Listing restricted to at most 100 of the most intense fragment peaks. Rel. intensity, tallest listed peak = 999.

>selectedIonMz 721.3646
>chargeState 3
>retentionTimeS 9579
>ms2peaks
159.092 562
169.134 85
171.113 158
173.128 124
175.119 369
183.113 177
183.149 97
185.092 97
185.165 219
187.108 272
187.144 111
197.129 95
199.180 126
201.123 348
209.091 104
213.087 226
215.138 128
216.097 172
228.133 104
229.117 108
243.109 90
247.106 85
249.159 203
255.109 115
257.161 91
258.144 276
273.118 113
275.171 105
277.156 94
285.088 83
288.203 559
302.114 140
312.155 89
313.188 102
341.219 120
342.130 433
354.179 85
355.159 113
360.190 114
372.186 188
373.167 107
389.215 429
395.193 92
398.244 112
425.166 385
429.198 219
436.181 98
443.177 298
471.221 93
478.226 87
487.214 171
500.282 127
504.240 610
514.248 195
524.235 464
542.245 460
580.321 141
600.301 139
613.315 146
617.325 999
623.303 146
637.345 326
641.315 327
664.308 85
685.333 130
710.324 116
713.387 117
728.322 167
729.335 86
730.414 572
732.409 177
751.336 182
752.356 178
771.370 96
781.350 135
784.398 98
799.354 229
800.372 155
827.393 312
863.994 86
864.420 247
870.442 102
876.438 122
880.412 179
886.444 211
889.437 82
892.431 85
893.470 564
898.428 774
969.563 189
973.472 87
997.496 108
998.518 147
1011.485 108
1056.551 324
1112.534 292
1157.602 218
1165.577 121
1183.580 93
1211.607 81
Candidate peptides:
- VPDETVWAVGSQYILDNQK (0.99)
PTMs: none
Calculated mass: 2161.0691 Da
Precursor mass error: +1.3 ppm
Share of listed intensity explained: 49%
From protein: Voltage-dependent anion-selective channel protein 1 (G4VN15)
Location: 212-230
Precursor neutral mass: 2161.072 Da
Peaks accounted for: 275.171 -> y2+ | 389.215 -> y3+ | 504.240 -> y4+ | 617.325 -> y5+ | 730.414 -> y6+ | 893.470 -> y7+ | 1165.577 -> y10+ | 197.129 -> b2+ | 312.155 -> b3+ | 542.245 -> b5+ | 641.315 -> b6+ | 827.393 -> b7+ | 898.428 -> b8+ | 997.496 -> b9+ | 257.161 -> y2-H2O+ | 258.144 -> y2-NH3+ | 372.186 -> y3-NH3+ | 487.214 -> y4-NH3+ | 600.301 -> y5-NH3+ | 713.387 -> y6-NH3+ | 876.438 -> y7-NH3+ | 524.235 -> b5-H2O+ | 623.303 -> b6-H2O+ | 880.412 -> b8-H2O+ | 169.134 -> a2+ | 514.248 -> a5+ | 613.315 -> a6+ | 228.133 -> AVG internal | 255.109 -> GSQ-H2O internal | 273.118 -> GSQ internal | 342.130 -> PDE internal | 436.181 -> GSQY internal | 443.177 -> PDET internal | 471.221 -> LDNQ internal | 728.322 -> PDETVW internal | 159.092 -> Imm-W

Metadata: Material from Schistosoma mansoni was analysed. Sample conditions: material: male head; time: adult, 45 days after mouse infection; sex: male. Digestion was done with trypsin.